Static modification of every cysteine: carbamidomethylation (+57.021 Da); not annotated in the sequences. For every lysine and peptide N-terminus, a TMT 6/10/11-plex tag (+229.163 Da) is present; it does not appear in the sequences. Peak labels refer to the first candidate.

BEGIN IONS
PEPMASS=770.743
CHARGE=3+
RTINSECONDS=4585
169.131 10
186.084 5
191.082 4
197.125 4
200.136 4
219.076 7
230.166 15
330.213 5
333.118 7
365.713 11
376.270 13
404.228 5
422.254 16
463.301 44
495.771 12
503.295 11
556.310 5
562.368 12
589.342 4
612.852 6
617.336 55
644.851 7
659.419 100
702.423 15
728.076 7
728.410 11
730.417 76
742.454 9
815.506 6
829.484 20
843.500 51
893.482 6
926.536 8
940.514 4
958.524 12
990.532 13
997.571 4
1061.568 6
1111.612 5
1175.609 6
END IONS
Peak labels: y1 at 376.270, y2 at 463.301, y3 at 562.368, y4 at 659.419, y4(2+) at 330.213, y6 at 893.482, b2 at 404.228, b3 at 503.295, b4 at 617.336, b5 at 730.417, b6 at 843.500, b7 at 990.532, b8 at 1061.568, b9 at 1175.609, y5-CH4SO at 742.454, y6-CH4SO at 829.484, y7-CH4SO at 958.524, b7-CH4SO at 926.536, b8-CH4SO at 997.571, b9-CH4SO at 1111.612, a4 at 589.342, a5 at 702.423, a6 at 815.506, PV-CO internal at 169.131, AN internal at 186.084, M(+15.99)A-CO internal at 191.082, PV internal at 197.125, M(+15.99)A internal at 219.076, M(+15.99)AN internal at 333.118, cleaved tag at 230.166
Best hit: SSVNLLM(+15.99)ANLESM(+15.99)PVSK
Confidence in the match: 99%
PTMs: oxidation on M7 and oxidation on M13
Share of listed intensity explained: 87%
Bonds covered: 13 of 16
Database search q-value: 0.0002
Organism: Mus musculus

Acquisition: Derived from Mus musculus. Recorded for this sample: run type: fraction series; material: striatum; mixed conditions: vehicle + L-dopa and sitagliptin + L-dopa; fraction: fraction 09. Digestion was done with trypsin. Instrument: Orbitrap Exploris 240; fragmentation: HCD.